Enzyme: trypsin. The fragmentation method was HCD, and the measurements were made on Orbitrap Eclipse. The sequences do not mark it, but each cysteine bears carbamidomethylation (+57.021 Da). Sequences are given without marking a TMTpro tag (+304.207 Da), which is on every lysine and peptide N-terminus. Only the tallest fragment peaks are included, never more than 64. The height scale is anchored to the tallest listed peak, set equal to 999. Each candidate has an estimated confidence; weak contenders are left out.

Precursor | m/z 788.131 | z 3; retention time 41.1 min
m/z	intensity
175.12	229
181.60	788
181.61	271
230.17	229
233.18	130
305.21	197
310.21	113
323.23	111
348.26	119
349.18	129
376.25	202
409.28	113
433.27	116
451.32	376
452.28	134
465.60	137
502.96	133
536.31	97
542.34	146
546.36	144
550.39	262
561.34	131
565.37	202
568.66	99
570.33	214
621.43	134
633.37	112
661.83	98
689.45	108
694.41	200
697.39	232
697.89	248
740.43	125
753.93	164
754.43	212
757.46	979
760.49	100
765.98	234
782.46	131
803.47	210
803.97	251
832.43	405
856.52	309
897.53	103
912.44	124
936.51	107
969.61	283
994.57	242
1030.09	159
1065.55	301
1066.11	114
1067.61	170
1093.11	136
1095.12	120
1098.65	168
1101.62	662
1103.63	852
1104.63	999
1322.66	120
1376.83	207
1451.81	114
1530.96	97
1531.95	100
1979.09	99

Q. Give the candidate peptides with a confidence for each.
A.
1) AGHFDKEIVPVLVSSR - confident, 99%

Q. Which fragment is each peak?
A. 757.46 y7, 832.43 b5, 856.52 y8, 969.61 y9, 803.97 b9(2+) isotope, 697.89 b7(2+) isotope, 765.98 y11(2+), 697.39 b7(2+), 175.12 y1, 570.33 b3, 754.43 b8(2+) isotope, 803.47 b9(2+), 376.25 b1, 305.21 intact tag, 1098.65 y10, 753.93 b8(2+), 542.34 a3, 561.34 y5, 782.46 precursor-17(3+), 349.18 y3, 740.43 y7-17, 348.26 a1, 433.27 b2, 409.28 internal-IVPV, 310.21 internal-IVP, 1531.95 y11 isotope, 1530.96 y11

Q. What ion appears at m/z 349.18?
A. The signal at m/z 349.18 is annotated y3: the last 3 residues (SSR), charge 1+.

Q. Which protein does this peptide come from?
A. Acetyl-CoA acetyltransferase, cytosolic (Acat2, Q8CAY6), residues 195 to 210; the same sequence is also encoded elsewhere (other genes: 1).

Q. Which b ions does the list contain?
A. b1, b2, b3, b5, b7, b8 and b9.

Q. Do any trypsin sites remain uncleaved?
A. 1 in total, after K6.